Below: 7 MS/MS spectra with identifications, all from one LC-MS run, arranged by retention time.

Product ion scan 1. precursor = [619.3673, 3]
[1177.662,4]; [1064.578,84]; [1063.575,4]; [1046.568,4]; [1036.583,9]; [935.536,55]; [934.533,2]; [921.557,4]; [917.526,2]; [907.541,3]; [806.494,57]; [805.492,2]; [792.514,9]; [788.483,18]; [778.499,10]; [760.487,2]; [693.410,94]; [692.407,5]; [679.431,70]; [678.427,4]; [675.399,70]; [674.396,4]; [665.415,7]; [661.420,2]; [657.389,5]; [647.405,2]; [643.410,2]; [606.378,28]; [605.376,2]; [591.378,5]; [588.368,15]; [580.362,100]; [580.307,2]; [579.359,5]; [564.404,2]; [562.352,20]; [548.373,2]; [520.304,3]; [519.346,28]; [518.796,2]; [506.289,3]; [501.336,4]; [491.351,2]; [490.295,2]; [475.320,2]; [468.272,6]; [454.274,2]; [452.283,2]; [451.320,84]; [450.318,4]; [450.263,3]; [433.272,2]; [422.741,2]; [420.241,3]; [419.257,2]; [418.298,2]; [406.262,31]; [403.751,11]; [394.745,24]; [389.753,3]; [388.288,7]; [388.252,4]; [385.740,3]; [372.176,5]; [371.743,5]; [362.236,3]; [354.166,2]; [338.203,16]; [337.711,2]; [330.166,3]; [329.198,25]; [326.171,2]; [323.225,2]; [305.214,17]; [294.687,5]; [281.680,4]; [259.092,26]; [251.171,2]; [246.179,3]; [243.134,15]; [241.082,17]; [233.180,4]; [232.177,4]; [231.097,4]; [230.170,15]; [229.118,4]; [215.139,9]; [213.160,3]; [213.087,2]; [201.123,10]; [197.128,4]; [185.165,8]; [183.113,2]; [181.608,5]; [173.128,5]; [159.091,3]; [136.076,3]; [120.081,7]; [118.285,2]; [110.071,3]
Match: (tmtpro)-TISSLEEIVEK(tmtpro) 99%
Molecular formula: C70[13C]14H144N14[15N]4O27
Intensity explained: 79%
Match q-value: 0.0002
Taxon: Homo sapiens
Neutral mass: 1855.080 Da
Explained peaks: int IS-CO (173.128), int IS-H2O (183.113), int IV-CO (185.165), int IS (201.123), int IV (213.160), int LE-CO (215.139), int VE (229.118), int EE-CO (231.097), int EE-H2O (241.082), int LE (243.134), int EE (259.092), y2-H2O^2 (281.680), whole tag (305.214), int SLE (330.166), int LEE-H2O (354.166), int LEE (372.176), y4-NH3^2 (388.252), b1 (406.262), y1 (451.320), a2 (491.351), b2-H2O (501.336), b2 (519.346), y2-H2O (562.352), y2 (580.362), b3-H2O (588.368), b3 (606.378), y3-H2O (661.420), a4 (665.415), b4-H2O (675.399), y3 (679.431), b4 (693.410), a5 (778.499), b5-H2O (788.483), y4 (792.514), b5 (806.494), a6 (907.541), b6-H2O (917.526), y5 (921.557), b6 (935.536), a7 (1036.583), b7-H2O (1046.568), b7 (1064.578), b8 (1177.662)

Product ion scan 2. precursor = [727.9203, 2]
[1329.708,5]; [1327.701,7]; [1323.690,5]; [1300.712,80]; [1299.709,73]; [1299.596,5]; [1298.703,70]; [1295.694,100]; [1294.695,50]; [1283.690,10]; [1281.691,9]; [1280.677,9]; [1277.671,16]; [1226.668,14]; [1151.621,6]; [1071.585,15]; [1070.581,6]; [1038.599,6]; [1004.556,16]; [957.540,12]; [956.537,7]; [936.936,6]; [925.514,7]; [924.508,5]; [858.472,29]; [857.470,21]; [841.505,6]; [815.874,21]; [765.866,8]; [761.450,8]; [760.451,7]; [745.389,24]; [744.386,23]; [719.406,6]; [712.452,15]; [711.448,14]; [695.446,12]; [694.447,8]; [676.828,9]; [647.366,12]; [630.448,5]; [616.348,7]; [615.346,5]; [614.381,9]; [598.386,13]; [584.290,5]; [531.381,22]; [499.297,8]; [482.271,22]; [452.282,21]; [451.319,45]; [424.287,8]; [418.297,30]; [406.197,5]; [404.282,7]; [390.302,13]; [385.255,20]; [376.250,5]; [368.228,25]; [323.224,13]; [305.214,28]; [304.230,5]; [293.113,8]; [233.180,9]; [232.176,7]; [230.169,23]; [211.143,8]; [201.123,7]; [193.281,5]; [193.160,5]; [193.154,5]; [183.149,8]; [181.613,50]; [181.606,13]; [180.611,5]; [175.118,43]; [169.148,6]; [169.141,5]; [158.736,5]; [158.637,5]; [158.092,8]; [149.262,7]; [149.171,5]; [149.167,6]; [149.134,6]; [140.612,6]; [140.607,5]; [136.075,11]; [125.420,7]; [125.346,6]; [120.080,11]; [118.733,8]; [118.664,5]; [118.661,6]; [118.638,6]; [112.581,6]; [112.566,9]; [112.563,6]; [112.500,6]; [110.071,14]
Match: (tmtpro)-FYELVNPLR 99%
Molecular formula: C63[13C]7H108N14[15N]2O17
Intensity explained: 20%
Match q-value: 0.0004
Taxon: Homo sapiens
Neutral mass: 1453.826 Da
Explained peaks: Imm-F (120.080), Imm-Y (136.075), y1-NH3 (158.092), y1 (175.118), whole tag (305.214), y3-NH3 (368.228), y3 (385.255), a1 (424.287), b1 (452.282), y4-NH3 (482.271), y4 (499.297), b2 (615.346), y6 (711.448), precursor-NH3^2 (719.406), b3 (744.386), b4 (857.470), b5 (956.537), b6 (1070.581)

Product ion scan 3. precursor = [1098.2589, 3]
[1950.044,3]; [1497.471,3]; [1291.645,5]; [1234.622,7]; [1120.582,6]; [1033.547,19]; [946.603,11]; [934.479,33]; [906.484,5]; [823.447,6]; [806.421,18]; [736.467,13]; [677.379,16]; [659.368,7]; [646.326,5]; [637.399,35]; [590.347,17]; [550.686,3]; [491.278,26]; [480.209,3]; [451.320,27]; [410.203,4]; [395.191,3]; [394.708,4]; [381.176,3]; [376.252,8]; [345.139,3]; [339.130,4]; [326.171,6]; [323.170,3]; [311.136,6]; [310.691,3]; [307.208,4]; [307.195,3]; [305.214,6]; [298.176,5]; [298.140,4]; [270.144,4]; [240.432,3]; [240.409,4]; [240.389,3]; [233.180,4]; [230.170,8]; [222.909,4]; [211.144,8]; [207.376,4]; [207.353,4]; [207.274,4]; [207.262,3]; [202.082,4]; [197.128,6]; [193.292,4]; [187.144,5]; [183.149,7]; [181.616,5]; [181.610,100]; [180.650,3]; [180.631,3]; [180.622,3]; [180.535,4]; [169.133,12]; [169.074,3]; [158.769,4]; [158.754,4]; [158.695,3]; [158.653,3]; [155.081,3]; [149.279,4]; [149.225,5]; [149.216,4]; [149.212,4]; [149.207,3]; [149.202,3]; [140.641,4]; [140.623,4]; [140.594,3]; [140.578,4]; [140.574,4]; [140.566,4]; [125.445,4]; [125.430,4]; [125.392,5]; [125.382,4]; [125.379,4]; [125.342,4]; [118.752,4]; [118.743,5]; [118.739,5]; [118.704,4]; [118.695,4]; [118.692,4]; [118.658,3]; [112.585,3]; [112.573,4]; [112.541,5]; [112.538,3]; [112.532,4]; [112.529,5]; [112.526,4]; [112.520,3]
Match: (tmtpro)-ADVSEQVSNGPVESVTLENSPLVWK(tmtpro) 99%
Molecular formula: C133[13C]14H236N32[15N]4O48
Intensity explained: 40%
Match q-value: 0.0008
Taxon: Homo sapiens
Neutral mass: 3291.755 Da
Explained peaks: int SPL (298.176), whole tag (305.214), y2-NH3^2 (310.691), int PVE (326.171), int SEQ (345.139), b1 (376.252), y1 (451.320), b2 (491.278), b3 (590.347), y2 (637.399), b4-H2O (659.368), b4 (677.379), y3 (736.467), b5 (806.421), a6 (906.484), b6 (934.479), y5 (946.603), b7 (1033.547), b8 (1120.582), b9 (1234.622), b10 (1291.645)

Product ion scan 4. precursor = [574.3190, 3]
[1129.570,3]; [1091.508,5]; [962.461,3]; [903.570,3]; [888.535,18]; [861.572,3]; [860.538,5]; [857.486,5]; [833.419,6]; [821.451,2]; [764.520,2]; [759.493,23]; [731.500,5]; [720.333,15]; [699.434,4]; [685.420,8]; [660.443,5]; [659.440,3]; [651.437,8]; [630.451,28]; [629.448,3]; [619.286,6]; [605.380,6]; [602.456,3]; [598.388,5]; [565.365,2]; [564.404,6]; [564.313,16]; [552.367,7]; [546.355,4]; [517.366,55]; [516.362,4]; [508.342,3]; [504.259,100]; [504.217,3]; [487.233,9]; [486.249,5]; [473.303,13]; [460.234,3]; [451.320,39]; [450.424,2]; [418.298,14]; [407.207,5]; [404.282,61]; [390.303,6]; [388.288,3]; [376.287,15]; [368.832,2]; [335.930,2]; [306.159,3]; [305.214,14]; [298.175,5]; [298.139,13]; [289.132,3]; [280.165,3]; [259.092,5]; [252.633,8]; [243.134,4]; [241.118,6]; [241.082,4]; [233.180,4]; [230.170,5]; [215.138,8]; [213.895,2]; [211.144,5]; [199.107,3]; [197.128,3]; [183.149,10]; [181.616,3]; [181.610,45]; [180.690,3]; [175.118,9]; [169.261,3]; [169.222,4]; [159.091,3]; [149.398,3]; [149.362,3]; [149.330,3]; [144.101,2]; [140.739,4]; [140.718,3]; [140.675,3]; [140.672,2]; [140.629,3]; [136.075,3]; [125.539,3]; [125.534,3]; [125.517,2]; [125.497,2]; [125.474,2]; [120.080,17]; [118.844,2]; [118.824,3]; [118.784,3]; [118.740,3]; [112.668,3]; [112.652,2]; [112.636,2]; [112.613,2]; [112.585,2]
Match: (tmtpro)-VLLEELTDPTMR 99%
Molecular formula: C69[13C]7H130N16[15N]2O24S
Intensity explained: 53%
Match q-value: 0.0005
Taxon: Homo sapiens
Neutral mass: 1719.935 Da
Explained peaks: y1 (175.118), int LT-H2O (197.128), int PT (199.107), int LT (215.138), int EE-H2O (241.082), int LE (243.134), y4^2 (252.633), int EE (259.092), y2-NH3 (289.132), whole tag (305.214), y2 (306.159), a1 (376.287), b1 (404.282), y3 (407.207), y4-H2O (486.249), y4-NH3 (487.233), y4 (504.259), b2 (517.366), a3 (602.456), y5 (619.286), b3 (630.451), y6 (720.333), a4 (731.500), b4 (759.493), y7 (833.419), a5 (860.538), b5 (888.535), y8 (962.461), y9 (1091.508)

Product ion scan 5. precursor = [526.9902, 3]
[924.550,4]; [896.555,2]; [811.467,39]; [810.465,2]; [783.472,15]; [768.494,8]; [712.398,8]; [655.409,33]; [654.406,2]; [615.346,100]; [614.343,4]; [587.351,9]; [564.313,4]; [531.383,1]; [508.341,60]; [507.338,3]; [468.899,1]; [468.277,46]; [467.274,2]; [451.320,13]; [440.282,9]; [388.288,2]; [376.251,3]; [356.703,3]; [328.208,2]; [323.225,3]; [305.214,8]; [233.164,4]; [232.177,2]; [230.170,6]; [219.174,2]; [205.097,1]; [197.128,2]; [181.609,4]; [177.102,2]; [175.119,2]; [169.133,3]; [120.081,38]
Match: (tmtpro)-YFPVIFGK(tmtpro) 99%
Molecular formula: C67[13C]14H121N11[15N]4O16
Intensity explained: 89%
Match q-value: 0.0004
Taxon: Homo sapiens
Neutral mass: 1577.949 Da
Explained peaks: Imm-F (120.081), int PV-CO (169.133), int FG-CO (177.102), int PV (197.128), int FG (205.097), whole tag (305.214), y3^2 (328.208), a1 (440.282), y1 (451.320), b1 (468.277), y2 (508.341), a2 (587.351), b2 (615.346), y3 (655.409), b3 (712.398), y4 (768.494), a4 (783.472), b4 (811.467), a5 (896.555), b5 (924.550)

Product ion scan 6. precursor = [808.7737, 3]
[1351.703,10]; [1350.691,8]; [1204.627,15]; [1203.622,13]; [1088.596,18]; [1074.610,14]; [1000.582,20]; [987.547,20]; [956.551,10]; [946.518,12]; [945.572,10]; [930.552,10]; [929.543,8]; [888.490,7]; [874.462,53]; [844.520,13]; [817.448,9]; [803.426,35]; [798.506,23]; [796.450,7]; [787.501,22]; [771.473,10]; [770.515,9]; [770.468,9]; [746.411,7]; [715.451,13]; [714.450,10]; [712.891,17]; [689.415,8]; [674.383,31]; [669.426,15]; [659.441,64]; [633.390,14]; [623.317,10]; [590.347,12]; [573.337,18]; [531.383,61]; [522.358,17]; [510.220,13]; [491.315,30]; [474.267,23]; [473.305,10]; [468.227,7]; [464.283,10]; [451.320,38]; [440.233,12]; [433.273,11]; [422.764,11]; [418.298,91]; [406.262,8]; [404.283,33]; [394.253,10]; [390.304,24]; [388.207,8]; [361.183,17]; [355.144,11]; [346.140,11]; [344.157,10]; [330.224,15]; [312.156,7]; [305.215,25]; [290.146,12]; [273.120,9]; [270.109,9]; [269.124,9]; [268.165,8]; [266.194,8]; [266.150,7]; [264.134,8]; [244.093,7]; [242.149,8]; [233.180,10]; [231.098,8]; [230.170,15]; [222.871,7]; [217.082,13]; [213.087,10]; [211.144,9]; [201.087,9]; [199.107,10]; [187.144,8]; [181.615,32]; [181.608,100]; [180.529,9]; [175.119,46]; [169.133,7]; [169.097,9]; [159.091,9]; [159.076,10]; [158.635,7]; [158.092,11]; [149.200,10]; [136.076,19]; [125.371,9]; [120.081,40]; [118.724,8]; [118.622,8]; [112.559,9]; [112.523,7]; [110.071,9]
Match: (tmtpro)-ILQQGTEFDTLAETVLADR 99%
Molecular formula: C100[13C]7H175N25[15N]2O36
Intensity explained: 48%
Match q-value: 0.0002
Taxon: Homo sapiens
Neutral mass: 2423.299 Da
Explained peaks: Imm-F (120.081), y1-NH3 (158.092), int GT (159.076), y1 (175.119), int AE (201.087), int TE-H2O (213.087), int DT (217.082), int TE (231.098), int LQ (242.149), y2-NH3 (273.120), y2 (290.146), whole tag (305.215), y3-NH3 (344.157), y3 (361.183), a1 (390.304), b1 (418.298), y4 (474.267), b2 (531.383), y5 (573.337), b3 (659.441), y6 (674.383), b4-NH3 (770.468), b4 (787.501), y7 (803.426), b5 (844.520), y8 (874.462), b6 (945.572), y9 (987.547), b7 (1074.610), y10 (1088.596), y11 (1203.622), y11 M+1 (1204.627), y12 (1350.691), y12 M+1 (1351.703)

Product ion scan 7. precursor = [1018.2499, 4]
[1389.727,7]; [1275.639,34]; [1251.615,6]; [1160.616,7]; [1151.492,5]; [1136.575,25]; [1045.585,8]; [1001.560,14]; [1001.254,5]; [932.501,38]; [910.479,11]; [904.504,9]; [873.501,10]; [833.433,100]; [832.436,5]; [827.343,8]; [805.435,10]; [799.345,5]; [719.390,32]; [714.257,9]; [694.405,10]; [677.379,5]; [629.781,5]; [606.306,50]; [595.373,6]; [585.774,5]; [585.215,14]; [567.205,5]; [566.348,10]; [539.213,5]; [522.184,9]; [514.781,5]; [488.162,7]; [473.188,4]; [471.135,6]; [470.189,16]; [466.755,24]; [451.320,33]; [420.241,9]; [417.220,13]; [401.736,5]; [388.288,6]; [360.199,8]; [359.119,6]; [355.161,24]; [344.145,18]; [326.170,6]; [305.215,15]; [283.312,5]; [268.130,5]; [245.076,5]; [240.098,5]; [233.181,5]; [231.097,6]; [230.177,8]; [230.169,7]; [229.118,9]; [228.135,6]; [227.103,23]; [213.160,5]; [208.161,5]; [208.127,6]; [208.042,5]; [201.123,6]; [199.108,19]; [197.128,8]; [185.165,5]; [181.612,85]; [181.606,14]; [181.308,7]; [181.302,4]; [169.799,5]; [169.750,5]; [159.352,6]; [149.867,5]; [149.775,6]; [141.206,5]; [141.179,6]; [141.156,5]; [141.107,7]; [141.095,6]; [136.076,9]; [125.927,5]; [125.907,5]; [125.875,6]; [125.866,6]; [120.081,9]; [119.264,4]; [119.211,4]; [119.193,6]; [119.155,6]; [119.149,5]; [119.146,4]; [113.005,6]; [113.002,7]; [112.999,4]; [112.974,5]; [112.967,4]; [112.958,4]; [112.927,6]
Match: (tmtpro)-DGELNVLDDILTEVPEQDDELYNPESEQDK(tmtpro) 90%
Molecular formula: C162[13C]14H275N37[15N]4O68
Intensity explained: 47%
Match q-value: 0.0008
Taxon: Homo sapiens
Neutral mass: 4068.970 Da
Explained peaks: Imm-Y (136.076), whole tag (305.215), int EVP (326.170), int LDD (344.145), int PEQ (355.161), int QDD (359.119), b1 (420.241), y1 (451.320), int PEQD (470.189), int DDEL (473.188), int EQDD (488.162), y2 (566.348), int PEQDD (585.215), b3 (606.306), y3-NH3 (677.379), y3 (694.405), int PEQDDE (714.257), b4 (719.390), y4-H2O (805.435), b5 (833.433), a6 (904.504), y5 (910.479), b6 (932.501), b7 (1045.585), y7 (1136.575), b8 (1160.616), b9 (1275.639)

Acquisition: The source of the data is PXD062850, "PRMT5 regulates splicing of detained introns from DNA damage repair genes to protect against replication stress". Sampled organism(s): Homo sapiens. Urea lysis, reduction and alkylation, chloroform-methanol precipitation, LysC/trypsin digestion, TMT labelling, basic pH reversed-phase fractionation (96 concatenated to 24, 12 analysed), LC-MS/MS on Orbitrap Eclipse. Recorded for this sample: material: Merkel cell carcinoma cells. Proteins were proteolysed with trypsin. Instrument: Orbitrap Eclipse, HCD.